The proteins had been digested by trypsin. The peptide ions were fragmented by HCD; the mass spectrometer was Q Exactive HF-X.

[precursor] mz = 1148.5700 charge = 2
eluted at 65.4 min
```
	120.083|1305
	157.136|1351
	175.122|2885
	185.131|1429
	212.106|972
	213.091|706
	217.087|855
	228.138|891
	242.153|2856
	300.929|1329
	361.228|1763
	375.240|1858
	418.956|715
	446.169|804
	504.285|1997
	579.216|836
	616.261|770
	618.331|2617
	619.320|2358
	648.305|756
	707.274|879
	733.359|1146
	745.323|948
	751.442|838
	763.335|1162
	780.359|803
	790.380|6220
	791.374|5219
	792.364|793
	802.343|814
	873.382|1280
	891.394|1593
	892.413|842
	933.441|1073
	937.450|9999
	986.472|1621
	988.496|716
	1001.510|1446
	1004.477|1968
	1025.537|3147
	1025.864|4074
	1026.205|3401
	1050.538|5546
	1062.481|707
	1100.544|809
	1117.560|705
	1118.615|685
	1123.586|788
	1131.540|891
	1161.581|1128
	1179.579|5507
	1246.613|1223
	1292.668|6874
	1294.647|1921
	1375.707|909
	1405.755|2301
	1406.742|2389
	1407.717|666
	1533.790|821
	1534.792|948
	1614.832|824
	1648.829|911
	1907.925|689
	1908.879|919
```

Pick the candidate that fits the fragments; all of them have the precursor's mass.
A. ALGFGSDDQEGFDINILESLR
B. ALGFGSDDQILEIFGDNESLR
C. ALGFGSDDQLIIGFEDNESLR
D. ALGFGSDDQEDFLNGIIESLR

Choose B, ALGFGSDDQILEIFGDNESLR.

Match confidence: 0.99
Assignments: y1 +R (175.12), y3 +SL (375.24), y4 +E (504.29), y5 +N (618.33), y6 +D (733.36), y7 +G (790.38), y8 +F (937.45), y9 +I (1050.54), y10 +E (1179.58), y11 +L (1292.67), y12 +I (1405.76), y14 +DQ (1648.83), y17 +GSD (1907.93), b2 +AL (185.13), b3 +G (242.15), b7 (648.31), b8 +D (763.34), b9 +Q (891.39), b10 +I (1004.48), b11 +L (1117.56), b12 +E (1246.61), y10-18 (1161.58), b8-18 (745.32), b9-18 (873.38), b10-18 (986.47), b11-17 (1100.54), a2 (157.14), internal-ES (217.09), immonium F (120.08)